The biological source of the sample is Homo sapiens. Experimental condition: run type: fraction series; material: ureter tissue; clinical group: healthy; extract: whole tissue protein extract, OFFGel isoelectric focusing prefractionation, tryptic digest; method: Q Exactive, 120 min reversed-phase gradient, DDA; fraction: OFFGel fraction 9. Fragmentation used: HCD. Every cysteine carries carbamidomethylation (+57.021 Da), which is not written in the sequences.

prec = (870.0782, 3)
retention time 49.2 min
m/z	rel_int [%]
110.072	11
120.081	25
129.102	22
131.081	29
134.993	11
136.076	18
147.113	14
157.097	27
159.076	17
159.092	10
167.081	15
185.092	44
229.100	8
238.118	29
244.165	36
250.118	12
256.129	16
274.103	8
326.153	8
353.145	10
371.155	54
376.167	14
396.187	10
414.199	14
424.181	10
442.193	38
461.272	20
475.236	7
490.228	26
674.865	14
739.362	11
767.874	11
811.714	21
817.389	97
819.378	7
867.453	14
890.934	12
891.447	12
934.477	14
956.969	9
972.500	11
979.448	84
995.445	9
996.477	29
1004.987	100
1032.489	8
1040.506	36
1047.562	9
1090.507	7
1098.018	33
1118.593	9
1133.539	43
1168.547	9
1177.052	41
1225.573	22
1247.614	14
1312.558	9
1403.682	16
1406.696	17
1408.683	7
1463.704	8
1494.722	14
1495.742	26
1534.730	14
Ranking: {"SAPSADAPMFVMGVNHEKYDNSLK": 0.99}
PTMs: none
Formula: C113H174N30O37S2
Calculated mass: 2607.2098 Da
Error: +1.2 ppm
Cleavages seen: 14 of 23
Source protein: Glyceraldehyde-3-phosphate dehydrogenase (GAPDH, P04406)
Location: 122-145
Protein's organism: Homo sapiens
Interpreted peaks:
110.072  immonium H
120.081  immonium F
129.102  y1-H2O
131.081  a2
136.076  immonium Y
147.113  y1
157.097  int GV
159.076  b2
167.081  int PS-H2O
185.092  int PS
229.100  int PM
238.118  b3-H2O
256.129  b3
274.103  int SAD
371.155  int PSAD
376.167  int PMF
396.187  b5-H2O
414.199  b5
442.193  int PSADA
461.272  y4
475.236  int PMFV
739.362  y6
767.874  y13(2+)
817.389  y22(3+)
867.453  y7
890.934  y15(2+)
996.477  y17-NH3(2+)
1004.987  y17(2+)
1040.506  y18(2+)
1098.018  y19(2+)
1133.539  y9
1168.547  y21-NH3(2+)
1177.052  y21(2+)
1225.573  y22(2+)
1247.614  y10
1403.682  y12
1534.730  y13